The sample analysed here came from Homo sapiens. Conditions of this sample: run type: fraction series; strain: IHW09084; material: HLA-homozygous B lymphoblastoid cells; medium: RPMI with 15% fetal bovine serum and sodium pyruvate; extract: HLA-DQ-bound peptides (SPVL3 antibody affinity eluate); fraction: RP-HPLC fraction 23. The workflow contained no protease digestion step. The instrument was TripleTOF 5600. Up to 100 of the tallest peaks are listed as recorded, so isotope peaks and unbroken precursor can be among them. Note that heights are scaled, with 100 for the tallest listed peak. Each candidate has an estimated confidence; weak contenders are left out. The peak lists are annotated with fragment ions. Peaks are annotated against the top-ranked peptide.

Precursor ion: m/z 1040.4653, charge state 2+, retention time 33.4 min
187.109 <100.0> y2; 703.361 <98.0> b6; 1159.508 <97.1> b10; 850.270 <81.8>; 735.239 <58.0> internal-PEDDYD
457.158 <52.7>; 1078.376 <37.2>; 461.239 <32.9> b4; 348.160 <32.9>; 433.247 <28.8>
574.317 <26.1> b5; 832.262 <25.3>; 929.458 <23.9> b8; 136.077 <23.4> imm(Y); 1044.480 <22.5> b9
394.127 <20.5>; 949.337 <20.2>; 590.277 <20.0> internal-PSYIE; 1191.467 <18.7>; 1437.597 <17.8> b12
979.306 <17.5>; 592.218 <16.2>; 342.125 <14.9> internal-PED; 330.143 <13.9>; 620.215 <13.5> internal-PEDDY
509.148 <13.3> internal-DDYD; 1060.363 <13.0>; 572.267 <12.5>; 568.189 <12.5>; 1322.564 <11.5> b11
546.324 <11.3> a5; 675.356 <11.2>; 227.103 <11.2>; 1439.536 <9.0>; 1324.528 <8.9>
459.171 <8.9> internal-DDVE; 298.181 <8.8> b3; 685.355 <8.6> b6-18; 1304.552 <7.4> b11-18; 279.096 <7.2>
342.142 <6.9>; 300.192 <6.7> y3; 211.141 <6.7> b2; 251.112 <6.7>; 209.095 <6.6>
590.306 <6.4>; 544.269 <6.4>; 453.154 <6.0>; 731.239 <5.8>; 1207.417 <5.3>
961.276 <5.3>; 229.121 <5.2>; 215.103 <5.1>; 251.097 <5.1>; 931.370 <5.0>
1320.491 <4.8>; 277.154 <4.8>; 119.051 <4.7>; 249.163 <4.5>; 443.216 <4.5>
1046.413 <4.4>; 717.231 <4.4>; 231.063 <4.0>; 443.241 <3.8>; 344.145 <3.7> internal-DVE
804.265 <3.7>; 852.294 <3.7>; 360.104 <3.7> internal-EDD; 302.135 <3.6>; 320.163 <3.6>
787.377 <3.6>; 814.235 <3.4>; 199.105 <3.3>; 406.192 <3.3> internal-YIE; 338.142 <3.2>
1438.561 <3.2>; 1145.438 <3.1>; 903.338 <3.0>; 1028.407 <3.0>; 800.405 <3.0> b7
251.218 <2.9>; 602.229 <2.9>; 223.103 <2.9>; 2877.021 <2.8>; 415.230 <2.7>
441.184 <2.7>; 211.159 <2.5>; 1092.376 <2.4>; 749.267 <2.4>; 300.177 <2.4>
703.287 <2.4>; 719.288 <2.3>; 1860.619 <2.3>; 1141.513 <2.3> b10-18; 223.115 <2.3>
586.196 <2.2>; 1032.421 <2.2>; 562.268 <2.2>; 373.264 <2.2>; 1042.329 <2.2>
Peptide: IPSYIEPEDDYDDVEIPA
Estimated confidence: high, 99%
Precursor error: -2.3 ppm; Share of listed intensity explained: 50%; Bonds covered: 13 of 17; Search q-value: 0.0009; Protein: SLP adapter and CSK-interacting membrane protein (SCIMP, Q6UWF3); Location: 121-138; Organism: Homo sapiens; Measured neutral mass: 2078.916 Da; Residues whose order the peaks leave open: I1-P2, D13-E15, P17-A18